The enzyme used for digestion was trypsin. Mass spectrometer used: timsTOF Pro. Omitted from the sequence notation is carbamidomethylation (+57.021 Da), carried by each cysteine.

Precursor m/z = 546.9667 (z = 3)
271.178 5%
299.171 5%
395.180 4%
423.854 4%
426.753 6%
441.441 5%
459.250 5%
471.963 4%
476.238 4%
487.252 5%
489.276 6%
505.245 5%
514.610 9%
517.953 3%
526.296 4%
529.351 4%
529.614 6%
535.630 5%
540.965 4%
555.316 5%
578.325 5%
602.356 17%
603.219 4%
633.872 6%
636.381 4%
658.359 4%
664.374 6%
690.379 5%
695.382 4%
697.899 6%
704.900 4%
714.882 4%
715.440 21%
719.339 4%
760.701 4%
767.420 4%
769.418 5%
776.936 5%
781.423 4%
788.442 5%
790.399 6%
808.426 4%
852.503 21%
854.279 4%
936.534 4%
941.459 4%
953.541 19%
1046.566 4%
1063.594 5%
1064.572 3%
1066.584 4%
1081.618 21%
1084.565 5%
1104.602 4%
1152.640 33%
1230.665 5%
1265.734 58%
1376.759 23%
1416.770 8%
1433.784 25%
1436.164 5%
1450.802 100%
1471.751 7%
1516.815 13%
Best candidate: STGQLAQTHLLSQVR - 99%
PTMs: none
Chemical formula: C69H119N23O23
Monoisotopic mass: 1637.8849 Da
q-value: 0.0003
Peak annotations:
299.17,internal GQL
426.75,y7^2
459.25,a5
487.25,b5
489.28,y4
517.95,y14^3
540.97,precursor-H2O^3
602.36,y5
715.44,y6
767.42,y14-H2O^2
852.50,y7
936.53,y8-NH3
953.54,y8
1063.59,y9-H2O
1064.57,y9-NH3
1081.62,y9
1152.64,y10
1265.73,y11
1376.76,y12-NH3
1433.78,y13-NH3
1450.80,y13